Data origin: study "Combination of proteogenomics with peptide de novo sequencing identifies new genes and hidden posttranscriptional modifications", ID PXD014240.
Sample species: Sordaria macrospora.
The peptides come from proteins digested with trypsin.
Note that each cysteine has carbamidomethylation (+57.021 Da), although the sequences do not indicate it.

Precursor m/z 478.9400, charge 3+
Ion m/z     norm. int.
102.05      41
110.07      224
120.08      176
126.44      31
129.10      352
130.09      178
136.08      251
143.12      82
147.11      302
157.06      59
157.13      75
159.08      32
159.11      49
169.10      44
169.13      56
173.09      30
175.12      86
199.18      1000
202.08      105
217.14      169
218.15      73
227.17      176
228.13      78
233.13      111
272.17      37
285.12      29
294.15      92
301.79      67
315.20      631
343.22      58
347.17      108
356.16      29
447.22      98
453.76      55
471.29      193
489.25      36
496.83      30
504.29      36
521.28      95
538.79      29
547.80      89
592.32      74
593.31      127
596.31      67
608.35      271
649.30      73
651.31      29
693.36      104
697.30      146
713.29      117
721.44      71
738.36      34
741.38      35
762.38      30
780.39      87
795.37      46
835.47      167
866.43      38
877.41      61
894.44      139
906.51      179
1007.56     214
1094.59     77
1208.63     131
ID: IINSTANIHGVPAK
Match confidence: confident, 99%
Lower-ranked matches: n/a
Elemental formula: C63H107N19O19; Precursor mass error: -0.6 ppm; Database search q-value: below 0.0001; Source protein: Metallo-beta-lactamase domain-containing protein (SMACR_07719, A0A8S8ZB48); Observed mass: 1433.798 Da
Peak identities: y1 = 147.11 | y2 = 218.15 | y3 = 315.20 | y5 = 471.29 | y6 = 608.35 | y7 = 721.44 | y8 = 835.47 | y9 = 906.51 | y9++ = 453.76 | y10 = 1007.56 | y10++ = 504.29 | y11 = 1094.59 | y11++ = 547.80 | y12 = 1208.63 | b2 = 227.17 | y1-H2O = 129.10 | y1-NH3 = 130.09 | y11-H2O++ = 538.79 | y12-NH3++ = 596.31 | a2 = 199.18 | int PA = 169.10 | int TA = 173.09 | int NS = 202.08 | int IN = 228.13 | int HGV = 294.15 | immonium H = 110.07